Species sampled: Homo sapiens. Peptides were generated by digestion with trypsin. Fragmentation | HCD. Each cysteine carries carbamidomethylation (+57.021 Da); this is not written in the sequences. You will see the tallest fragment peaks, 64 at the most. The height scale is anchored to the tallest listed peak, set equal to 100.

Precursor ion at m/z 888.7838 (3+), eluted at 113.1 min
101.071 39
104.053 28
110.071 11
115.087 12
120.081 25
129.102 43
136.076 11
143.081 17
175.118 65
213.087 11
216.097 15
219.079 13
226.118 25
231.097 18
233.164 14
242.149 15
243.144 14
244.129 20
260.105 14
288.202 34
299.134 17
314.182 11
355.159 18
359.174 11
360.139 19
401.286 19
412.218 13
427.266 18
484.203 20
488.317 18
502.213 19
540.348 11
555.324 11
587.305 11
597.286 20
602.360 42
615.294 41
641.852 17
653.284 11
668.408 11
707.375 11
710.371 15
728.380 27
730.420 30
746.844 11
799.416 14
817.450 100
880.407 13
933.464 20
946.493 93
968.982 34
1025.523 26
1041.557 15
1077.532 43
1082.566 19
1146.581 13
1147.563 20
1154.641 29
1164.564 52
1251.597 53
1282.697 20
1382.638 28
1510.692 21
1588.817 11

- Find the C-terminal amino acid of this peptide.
  R, arginine.

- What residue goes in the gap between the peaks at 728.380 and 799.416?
  Here the gap is 71.036, a match for alanine (A) with its residue mass of 71.037.

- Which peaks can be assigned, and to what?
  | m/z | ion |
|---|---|
| 175.118 | y1 +R |
| 288.202 | y2 +L |
| 401.286 | y3 +L |
| 488.317 | y4 +S |
| 602.360 | y5 +N |
| 730.420 | y6 +Q |
| 817.450 | y7 +S |
| 946.493 | y8 +E |
| 1077.532 | y9 +M |
| 1164.564 | y10 +S |
| 1251.597 | y11 +S |
| 1382.638 | y12 +M |
| 1510.692 | y13 +Q |
| 933.464 | y16++ +NKI |
| 968.982 | y17++ +A |
| 1025.523 | y18++ +L |
| 1146.581 | y20++ +EL |
| 143.081 | b2 +AA |
| 244.129 | b3 +T |
| 502.213 | b5 +EE |
| 615.294 | b6 +L |
| 728.380 | b7 +L |
| 799.416 | b8 +A |
| 1041.557 | b10 +NK |
| 1154.641 | b11 +I |
| 1282.697 | b12 +Q |
| 641.852 | b12++ |
| 707.375 | b13++ +M |
| 746.844 | y13-H2O++ |
| 226.118 | b3-H2O |
| 355.159 | b4-H2O |
| 484.203 | b5-H2O |
| 597.286 | b6-H2O |
| 710.371 | b7-H2O |
| 115.087 | a2 |
| 587.305 | a6 |
| 213.087 | TE-H2O internal |
| 216.097 | SQ internal |
| 219.079 | MS internal |
| 231.097 | TE internal |
| 242.149 | IQ internal |
| 243.144 | NK internal |
| 260.105 | QM internal |
| 314.182 | ANK internal |
| 360.139 | TEE internal |
| 427.266 | LANK internal |
| 101.071 | Q immonium |
| 104.053 | M immonium |

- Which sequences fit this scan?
  * AATEELLANKIQMSSMESQNSLLR 99%

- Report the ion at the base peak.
  The annotation at m/z 817.450 is y7, which stands for the last 7 residues (SQNSLLR), charge 1+.

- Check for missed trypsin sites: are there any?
  n = 1; after K10.

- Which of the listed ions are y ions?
  y1, y2, y3, y4, y5, y6, y7, y8, y9, y10, y11, y12, y13, y16, y17, y18 and y20.